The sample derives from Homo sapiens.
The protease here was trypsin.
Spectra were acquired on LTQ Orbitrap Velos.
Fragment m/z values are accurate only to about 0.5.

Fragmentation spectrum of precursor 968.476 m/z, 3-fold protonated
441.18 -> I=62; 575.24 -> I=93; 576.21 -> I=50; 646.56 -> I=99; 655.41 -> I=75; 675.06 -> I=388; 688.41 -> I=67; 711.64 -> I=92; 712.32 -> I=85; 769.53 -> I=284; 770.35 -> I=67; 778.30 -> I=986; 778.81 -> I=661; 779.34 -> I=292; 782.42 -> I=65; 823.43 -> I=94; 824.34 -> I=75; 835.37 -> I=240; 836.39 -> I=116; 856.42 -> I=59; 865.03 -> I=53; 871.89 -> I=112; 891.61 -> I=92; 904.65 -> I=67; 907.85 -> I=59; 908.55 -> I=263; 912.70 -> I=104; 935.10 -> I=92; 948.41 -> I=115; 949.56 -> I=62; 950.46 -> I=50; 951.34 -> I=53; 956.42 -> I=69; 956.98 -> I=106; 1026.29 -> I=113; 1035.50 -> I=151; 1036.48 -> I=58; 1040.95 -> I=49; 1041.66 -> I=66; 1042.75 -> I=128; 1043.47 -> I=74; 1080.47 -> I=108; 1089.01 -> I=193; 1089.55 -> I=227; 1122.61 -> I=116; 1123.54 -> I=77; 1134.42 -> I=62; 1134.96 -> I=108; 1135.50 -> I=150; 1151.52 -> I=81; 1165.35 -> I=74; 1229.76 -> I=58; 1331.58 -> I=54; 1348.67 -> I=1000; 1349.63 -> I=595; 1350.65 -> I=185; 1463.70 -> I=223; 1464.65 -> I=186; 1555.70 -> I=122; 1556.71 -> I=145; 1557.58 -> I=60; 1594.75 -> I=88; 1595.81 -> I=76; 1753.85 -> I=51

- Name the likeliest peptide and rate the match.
  1. PQSKPLGDWAAGTMDPESSIFIEDAIK (very strong, 99%)

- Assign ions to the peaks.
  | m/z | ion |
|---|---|
| 575.24 | y5 |
| 688.41 | y6 |
| 835.37 | y7 |
| 1035.50 | y9 |
| 1122.61 | y10 |
| 1348.67 | y12 |
| 675.06 | y12++ |
| 1463.70 | y13 |
| 1594.75 | y14 |
| 912.70 | y17++ |
| 1040.95 | y19++ |
| 441.18 | b4 |
| 823.43 | b8 |
| 1080.47 | b10 |
| 1151.52 | b11 |
| 655.41 | b13++ |
| 1555.70 | b15 |
| 778.30 | b15++ |
| 891.61 | b17++ |
| 935.10 | b18++ |
| 1229.76 | b23++ |
| 1331.58 | y12-NH3 |
| 1089.55 | y20-H2O++ |
| 1134.42 | b11-NH3 |
| 769.53 | b15-H2O++ |
| 712.32 | b14-NH3++ or b14-H2O++ |
| 948.41 | y8 or y18++ |
| 836.39 | y7 13C |
| 1036.48 | y9 13C |
| 1349.63 | y12 13C |
| 1464.65 | y13 13C |
| 1556.71 | b15 13C |
| 1595.81 | y14 13C |

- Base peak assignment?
  mz=1348.67; ion=y12; description=the last 12 residues (PESSIFIEDAIK), charge 1+